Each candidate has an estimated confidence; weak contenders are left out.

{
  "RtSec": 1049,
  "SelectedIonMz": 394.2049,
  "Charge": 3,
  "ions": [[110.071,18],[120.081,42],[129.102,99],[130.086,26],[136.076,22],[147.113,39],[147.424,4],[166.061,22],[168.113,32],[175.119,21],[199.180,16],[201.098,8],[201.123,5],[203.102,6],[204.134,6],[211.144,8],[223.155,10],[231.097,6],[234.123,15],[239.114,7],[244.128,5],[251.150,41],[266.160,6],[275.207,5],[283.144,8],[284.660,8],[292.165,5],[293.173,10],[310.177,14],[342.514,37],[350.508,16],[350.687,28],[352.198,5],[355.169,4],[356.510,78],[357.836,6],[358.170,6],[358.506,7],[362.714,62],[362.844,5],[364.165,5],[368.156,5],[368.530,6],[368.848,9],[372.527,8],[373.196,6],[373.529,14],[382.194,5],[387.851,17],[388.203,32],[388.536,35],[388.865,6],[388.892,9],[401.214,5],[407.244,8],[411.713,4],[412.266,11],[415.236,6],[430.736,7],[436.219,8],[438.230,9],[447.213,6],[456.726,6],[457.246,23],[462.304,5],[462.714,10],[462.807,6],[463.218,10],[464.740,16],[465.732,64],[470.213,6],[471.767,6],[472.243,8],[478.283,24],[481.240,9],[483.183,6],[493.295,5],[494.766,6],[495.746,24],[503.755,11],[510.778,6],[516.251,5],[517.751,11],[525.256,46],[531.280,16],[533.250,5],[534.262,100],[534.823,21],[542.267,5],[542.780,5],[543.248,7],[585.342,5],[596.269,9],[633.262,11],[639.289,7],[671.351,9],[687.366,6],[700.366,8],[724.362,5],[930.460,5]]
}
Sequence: IHTEDKFYK [confident, 99%]
Mods: none
Molecular formula: C55H81N13O16
Monoisotopic mass: 1179.5924 Da
Share of listed intensity explained: 56%
Backbone bonds with an ion: 8 of 8
Neutral mass: 1179.593 Da
Peak identities: 110.071 imm H | 120.081 imm F | 129.102 y(1)-H2O | 130.086 y(1)-NH3 | 136.076 imm Y | 147.113 y(1) | 203.102 int TE-CO | 223.155 a(2) | 231.097 int TE | 239.114 int HT | 244.128 int DK | 251.150 b(2) | 284.660 y(4)-NH3++ | 292.165 y(2)-H2O | 293.173 y(4)++ | 310.177 y(2) | 350.687 y(5)++ | 352.198 b(3) | 356.510 y(8)+++ | 368.156 int HTE | 388.203 precursor-H2O+++ | 388.536 precursor-H2O+++ isotope | 436.219 b(7)++ | 456.726 y(7)-H2O++ | 457.246 y(3) | 465.732 y(7)++ | 481.240 b(4) | 483.183 int HTED | 517.751 b(8)++ | 525.256 y(8)-H2O++ | 534.262 y(8)++ | 585.342 y(4) | 596.269 b(5) | 700.366 y(5) | 724.362 b(6) | 930.460 y(7)

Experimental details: Sample conditions: run type: standard. Fragmentation method: HCD. Material: synthetic peptides.